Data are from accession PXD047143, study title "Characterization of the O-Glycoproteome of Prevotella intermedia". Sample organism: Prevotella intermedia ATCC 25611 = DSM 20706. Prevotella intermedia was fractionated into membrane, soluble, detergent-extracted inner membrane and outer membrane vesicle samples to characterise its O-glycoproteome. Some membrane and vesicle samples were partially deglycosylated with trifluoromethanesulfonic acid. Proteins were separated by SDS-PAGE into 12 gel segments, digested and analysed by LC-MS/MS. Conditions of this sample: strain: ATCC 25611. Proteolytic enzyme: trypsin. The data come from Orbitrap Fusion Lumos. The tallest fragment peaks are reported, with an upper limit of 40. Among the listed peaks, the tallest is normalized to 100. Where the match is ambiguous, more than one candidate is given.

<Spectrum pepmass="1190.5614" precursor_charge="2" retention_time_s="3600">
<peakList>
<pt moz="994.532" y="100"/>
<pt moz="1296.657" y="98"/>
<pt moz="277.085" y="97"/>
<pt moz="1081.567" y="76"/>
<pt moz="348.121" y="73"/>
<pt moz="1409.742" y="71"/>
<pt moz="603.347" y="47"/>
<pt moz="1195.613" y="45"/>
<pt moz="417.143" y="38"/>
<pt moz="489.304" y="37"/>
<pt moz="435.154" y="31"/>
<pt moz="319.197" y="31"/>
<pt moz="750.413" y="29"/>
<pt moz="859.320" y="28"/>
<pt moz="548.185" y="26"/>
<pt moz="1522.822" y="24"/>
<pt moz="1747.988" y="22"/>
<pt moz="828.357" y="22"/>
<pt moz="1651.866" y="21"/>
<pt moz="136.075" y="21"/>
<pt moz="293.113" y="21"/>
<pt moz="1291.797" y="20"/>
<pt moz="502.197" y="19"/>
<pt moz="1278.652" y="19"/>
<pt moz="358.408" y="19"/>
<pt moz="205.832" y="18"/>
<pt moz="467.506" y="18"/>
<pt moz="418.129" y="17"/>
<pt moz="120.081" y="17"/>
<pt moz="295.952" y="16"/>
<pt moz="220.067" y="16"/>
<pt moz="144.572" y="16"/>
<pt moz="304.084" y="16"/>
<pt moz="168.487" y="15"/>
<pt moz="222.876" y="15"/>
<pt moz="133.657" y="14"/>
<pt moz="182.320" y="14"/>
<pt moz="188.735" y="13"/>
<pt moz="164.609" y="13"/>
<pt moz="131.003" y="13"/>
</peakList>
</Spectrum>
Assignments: y3 +TAK 319.197 | y5 +GL 489.304 | y6 +N 603.347 | y7 +F 750.413 | y9 +PF 994.532 | y10 +S 1081.567 | y11 +N 1195.613 | y12 +T 1296.657 | y13 +L 1409.742 | y14 +I 1522.822 | y15 +E 1651.866 | b2 +M[Oxidation]E 277.085 | b3 +A 348.121 | b4 +S 435.154 | y12-H2O 1278.652 | b4-H2O 417.143 | b5-CH4SO 502.197 | b5-H2O 548.185 | internal-YE 293.113 | imm F 120.081 | imm Y 136.075
First choice: M[Oxidation]EASMYEILTNSPFFNGLTAK
Assignment confidence: 0.99
Mods: oxidation on M1; Elemental formula: C106H162N24O34S2; Error: -1.9 ppm; Explained intensity: 74%